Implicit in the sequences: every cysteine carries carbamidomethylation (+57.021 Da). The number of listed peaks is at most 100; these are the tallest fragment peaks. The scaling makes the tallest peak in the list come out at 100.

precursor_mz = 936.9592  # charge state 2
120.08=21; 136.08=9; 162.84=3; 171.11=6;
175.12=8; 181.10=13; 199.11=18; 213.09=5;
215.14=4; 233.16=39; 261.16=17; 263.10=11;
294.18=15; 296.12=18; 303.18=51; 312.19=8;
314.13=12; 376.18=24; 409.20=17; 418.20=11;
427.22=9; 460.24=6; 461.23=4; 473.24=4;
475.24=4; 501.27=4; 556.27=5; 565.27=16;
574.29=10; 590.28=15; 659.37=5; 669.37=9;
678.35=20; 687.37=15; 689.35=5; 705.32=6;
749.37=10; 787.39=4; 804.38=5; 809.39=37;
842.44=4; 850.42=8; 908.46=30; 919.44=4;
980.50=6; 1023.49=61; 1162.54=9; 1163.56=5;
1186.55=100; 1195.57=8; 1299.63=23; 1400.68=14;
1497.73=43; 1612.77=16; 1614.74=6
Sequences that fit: {"LFDPTLYDVMLFDQR": "99%"}
Mods: none | Formula: C87H129N19O25S | Calculated monoisotopic mass: 1871.9128 Da | Precursor mass error: -4.8 ppm | Bonds covered: 13 of 14 | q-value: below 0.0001 | Stretches of unproven order: L1-F2
Annotation: [(120.08, "F immonium"), (136.08, "Y immonium"), (171.11, "internal PT-CO"), (175.12, "y1"), (181.10, "internal PT-H2O"), (199.11, "internal PT"), (213.09, "internal DP"), (215.14, "internal TL"), (233.16, "a2"), (261.16, "b2"), (263.10, "internal FD"), (294.18, "internal PTL-H2O"), (296.12, "internal DPT-H2O"), (303.18, "y2"), (312.19, "internal PTL"), (314.13, "internal DPT"), (376.18, "b3"), (418.20, "y3"), (427.22, "internal DPTL"), (473.24, "b4"), (556.27, "b5-H2O"), (565.27, "y4"), (574.29, "b5"), (590.28, "internal PTLYD"), (659.37, "a6"), (669.37, "b6-H2O"), (678.35, "y5"), (687.37, "b6"), (689.35, "internal PTLYDV"), (749.37, "y12++"), (809.39, "y6"), (850.42, "b7"), (908.46, "y7"), (1023.49, "y8"), (1186.55, "y9"), (1195.57, "b10"), (1299.63, "y10"), (1400.68, "y11"), (1497.73, "y12"), (1612.77, "y13")]

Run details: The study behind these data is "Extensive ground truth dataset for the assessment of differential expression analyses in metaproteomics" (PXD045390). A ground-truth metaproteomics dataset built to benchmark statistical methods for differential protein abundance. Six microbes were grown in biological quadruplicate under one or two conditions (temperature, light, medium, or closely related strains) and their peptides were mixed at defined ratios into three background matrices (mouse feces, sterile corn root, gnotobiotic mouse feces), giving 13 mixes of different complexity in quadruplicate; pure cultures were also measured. Digestion: trypsin. Fragment spectra were generated by HCD and measured on Orbitrap Exploris 480.